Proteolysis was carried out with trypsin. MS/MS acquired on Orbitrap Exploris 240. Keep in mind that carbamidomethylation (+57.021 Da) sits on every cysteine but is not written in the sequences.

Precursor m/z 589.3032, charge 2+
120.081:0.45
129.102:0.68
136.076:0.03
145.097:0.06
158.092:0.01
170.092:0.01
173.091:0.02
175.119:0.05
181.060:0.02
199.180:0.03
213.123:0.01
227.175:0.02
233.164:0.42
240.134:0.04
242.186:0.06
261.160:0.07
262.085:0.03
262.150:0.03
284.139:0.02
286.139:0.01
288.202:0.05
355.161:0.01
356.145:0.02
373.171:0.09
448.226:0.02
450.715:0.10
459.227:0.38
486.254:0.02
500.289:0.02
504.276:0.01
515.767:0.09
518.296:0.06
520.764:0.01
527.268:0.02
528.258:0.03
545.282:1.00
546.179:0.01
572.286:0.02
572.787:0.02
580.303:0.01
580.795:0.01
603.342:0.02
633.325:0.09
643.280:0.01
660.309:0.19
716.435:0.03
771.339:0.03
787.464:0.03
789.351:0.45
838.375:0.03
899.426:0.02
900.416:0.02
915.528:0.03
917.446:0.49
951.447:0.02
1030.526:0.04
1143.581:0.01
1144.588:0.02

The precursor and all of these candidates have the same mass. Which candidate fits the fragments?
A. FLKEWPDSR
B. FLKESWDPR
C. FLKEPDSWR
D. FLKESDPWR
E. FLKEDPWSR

The answer is E. Matched b and y fragment ions: 10 for A, 9 for B, 10 for C, 9 for D and 13 for E.

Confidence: secure
Peaks accounted for: 120.081 is imm F, 158.092 is y1-NH3, 175.119 is y1, 233.164 is a2, 242.186 is internal LK, 261.160 is b2, 262.150 is y2, 284.139 is internal PW, 355.161 is internal KED-H2O, 373.171 is internal KED, 448.226 is y3, 450.715 is y7-NH3^2, 459.227 is y7^2, 486.254 is internal LKED, 500.289 is b4-H2O, 515.767 is y8^2, 518.296 is b4, 527.268 is y4-H2O, 528.258 is y4-NH3, 545.282 is y4, 580.303 is precursor-H2O^2, 580.795 is precursor-NH3^2, 633.325 is b5, 643.280 is y5-NH3, 660.309 is y5, 771.339 is y6-H2O, 789.351 is y6, 899.426 is b7-NH3, 900.416 is y7-NH3, 917.446 is y7, 1030.526 is y8